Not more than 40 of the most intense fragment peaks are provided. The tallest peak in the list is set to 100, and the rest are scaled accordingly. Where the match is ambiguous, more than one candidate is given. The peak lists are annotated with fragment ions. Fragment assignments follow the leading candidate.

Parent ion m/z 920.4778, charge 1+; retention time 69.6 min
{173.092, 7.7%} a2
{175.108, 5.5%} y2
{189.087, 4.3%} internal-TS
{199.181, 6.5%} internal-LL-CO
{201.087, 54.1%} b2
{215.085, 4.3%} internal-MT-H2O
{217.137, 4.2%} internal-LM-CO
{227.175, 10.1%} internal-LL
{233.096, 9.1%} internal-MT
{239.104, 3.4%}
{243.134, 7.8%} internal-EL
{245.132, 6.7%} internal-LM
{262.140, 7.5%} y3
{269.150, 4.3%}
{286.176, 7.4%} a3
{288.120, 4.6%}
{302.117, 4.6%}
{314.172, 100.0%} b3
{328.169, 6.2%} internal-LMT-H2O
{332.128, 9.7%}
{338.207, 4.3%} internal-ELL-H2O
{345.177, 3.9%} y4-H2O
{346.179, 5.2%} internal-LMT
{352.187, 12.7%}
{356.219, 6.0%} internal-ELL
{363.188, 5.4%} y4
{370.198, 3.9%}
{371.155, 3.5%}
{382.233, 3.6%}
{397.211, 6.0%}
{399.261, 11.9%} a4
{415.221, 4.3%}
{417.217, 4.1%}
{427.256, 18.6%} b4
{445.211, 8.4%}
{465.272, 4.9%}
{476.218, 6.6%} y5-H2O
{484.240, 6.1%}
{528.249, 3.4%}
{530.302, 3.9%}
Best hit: AELLMTSGV
ID confidence: 99%
Formula: C39H69N9O14S
Monoisotopic mass: 919.4685 Da
Precursor error: +2.2 ppm
Intensity explained: 77%
Bond coverage: 6 of 8
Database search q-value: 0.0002
Measured neutral mass: 919.471 Da
Order not shown by the fragments: A1-E2, G8-V9

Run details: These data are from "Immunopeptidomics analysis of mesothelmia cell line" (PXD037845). Origin (species): Homo sapiens. Peptides analyzed as is, no protease digest. Instrument: Orbitrap Fusion.